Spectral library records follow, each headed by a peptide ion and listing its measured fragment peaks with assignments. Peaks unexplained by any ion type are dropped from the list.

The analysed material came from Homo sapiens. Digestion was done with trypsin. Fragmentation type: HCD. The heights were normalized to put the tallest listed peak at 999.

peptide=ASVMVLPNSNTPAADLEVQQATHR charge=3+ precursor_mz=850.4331
pico m/z 175.12, int. 173 = y_1+
pico m/z 203.12, int. 325 = internal VM-CO
pico m/z 212.10, int. 211 = internal PN
pico m/z 213.16, int. 68 = internal VL
pico m/z 231.12, int. 374 = internal VM
pico m/z 240.13, int. 884 = b_3-H2O+
pico m/z 258.15, int. 349 = b_3+
pico m/z 299.14, int. 118 = internal PNS
pico m/z 300.14, int. 354 = internal SVM-H2O
pico m/z 312.18, int. 121 = y_2+
pico m/z 318.15, int. 122 = internal SVM
pico m/z 330.18, int. 106 = internal VMV
pico m/z 355.16, int. 89 = internal PAAD
pico m/z 361.19, int. 108 = a_4+
pico m/z 371.18, int. 235 = b_4-H2O+
pico m/z 389.19, int. 220 = b_4+
pico m/z 413.18, int. 100 = internal PNSN
pico m/z 413.23, int. 299 = y_3+
pico m/z 417.22, int. 69 = internal SVMV
pico m/z 460.26, int. 97 = a_5+
pico m/z 470.24, int. 306 = b_5-H2O+
pico m/z 484.26, int. 245 = y_4+
pico m/z 488.25, int. 171 = b_5+
pico m/z 514.23, int. 146 = internal PNSNT
pico m/z 583.33, int. 156 = b_6-H2O+
pico m/z 612.32, int. 187 = y_5+
pico m/z 718.37, int. 167 = y_13++
pico m/z 718.87, int. 249 = y_13++ M+1
pico m/z 740.38, int. 304 = y_6+
pico m/z 768.89, int. 73 = y_14++
pico m/z 839.45, int. 254 = y_7+
pico m/z 965.97, int. 135 = y_18-H2O++
pico m/z 966.47, int. 400 = y_18-NH3++
pico m/z 968.49, int. 178 = y_8+
pico m/z 974.98, int. 999 = y_18++
pico m/z 1022.52, int. 71 = y_19-H2O++
pico m/z 1023.00, int. 81 = y_19-NH3++
pico m/z 1031.52, int. 367 = y_19++
pico m/z 1081.58, int. 414 = y_9+
pico m/z 1196.60, int. 220 = y_10+
pico m/z 1267.65, int. 129 = y_11+
pico m/z 1338.67, int. 85 = y_12+
pico m/z 1435.73, int. 906 = y_13+
pico m/z 1536.78, int. 87 = y_14+
ID confidence: near certain